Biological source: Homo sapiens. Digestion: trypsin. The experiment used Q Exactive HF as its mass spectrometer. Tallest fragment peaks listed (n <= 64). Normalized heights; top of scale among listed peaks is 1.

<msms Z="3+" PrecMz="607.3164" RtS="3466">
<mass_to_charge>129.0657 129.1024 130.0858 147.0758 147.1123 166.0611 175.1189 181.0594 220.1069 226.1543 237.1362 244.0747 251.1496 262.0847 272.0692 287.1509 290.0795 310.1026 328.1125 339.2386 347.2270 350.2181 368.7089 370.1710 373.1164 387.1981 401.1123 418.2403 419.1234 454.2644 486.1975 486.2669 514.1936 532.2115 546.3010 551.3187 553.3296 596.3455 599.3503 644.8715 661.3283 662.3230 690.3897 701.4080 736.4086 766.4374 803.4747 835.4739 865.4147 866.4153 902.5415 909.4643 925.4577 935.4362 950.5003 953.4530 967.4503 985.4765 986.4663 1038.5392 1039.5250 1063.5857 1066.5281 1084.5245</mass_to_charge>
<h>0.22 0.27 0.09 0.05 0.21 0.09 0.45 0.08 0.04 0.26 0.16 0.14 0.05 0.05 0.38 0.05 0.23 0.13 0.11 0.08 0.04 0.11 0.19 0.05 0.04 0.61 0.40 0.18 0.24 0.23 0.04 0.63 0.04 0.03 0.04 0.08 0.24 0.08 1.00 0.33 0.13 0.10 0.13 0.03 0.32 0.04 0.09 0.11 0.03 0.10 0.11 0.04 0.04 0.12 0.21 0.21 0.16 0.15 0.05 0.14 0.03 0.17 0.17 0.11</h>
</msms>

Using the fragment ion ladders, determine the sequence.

The precursor, m/z 607.3164 with charge state 3+, has neutral mass 1818.927 Da.

y series, read from the C-terminus, beginning at water plus a proton (19.018):
y1 175.1189: +156.1011 = R
y3 387.1981: +212.0792 = possibly D + P
y4 486.2669: +99.0688 = V
y5 599.3503: +113.0834 = L/I
y6 736.4086: +137.0583 = H
y7 835.4739: +99.0653 = V
y8 950.5003: +115.0264 = D
y9 1063.5857: +113.0854 = L/I
Gap from the last y ion to MH+: 756.35 = unidentified residues

b ladder, starting at 1.007 for a proton, read from the N-terminus:
b2 290.0795: +289.0722 = possibly C(+57.02) + E
b3 419.1234: +129.0439 = E
b4 532.2115: +113.0881 = L/I
b? 985.4765: +453.2650 = unidentified residues

b 532.2115 plus y 1063.5857 differs from the neutral mass plus two protons by 225.14 = possibly K + P

That gives {289.0722}EL{225.14}LDVHLV{212.0792}R; these steps do not settle the rest. Read L as L or I.

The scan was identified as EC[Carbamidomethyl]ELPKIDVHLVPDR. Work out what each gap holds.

289.0722: EC[Carbamidomethyl], 289.073 by calculation
225.14: PK, 225.148 by calculation
212.0792: PD, 212.080 by calculation
Calculated mass 1818.930 Da; observed 1818.927 Da.

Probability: 0.99
Fragment annotation:
175.1189	y1+
226.1543	int PK
237.1362	int VH
251.1496	int HL
262.0847	a2+
272.0692	b2-H2O+
290.0795	b2+
339.2386	int LPK
350.2181	int VHL
368.7089	y6++
370.1710	y3-NH3+
387.1981	y3+
401.1123	b3-H2O+
418.2403	y7++
419.1234	b3+
454.2644	int PKID
486.2669	y4+
514.1936	b4-H2O+
532.2115	b4+
553.3296	int PKIDV
596.3455	y10++
599.3503	y5+
644.8715	y11++
690.3897	int PKIDVH
701.4080	y12++
736.4086	y6+
835.4739	y7+
950.5003	y8+
967.4503	b8-H2O+
985.4765	b8+
1063.5857	y9+
1066.5281	b9-H2O+
1084.5245	b9+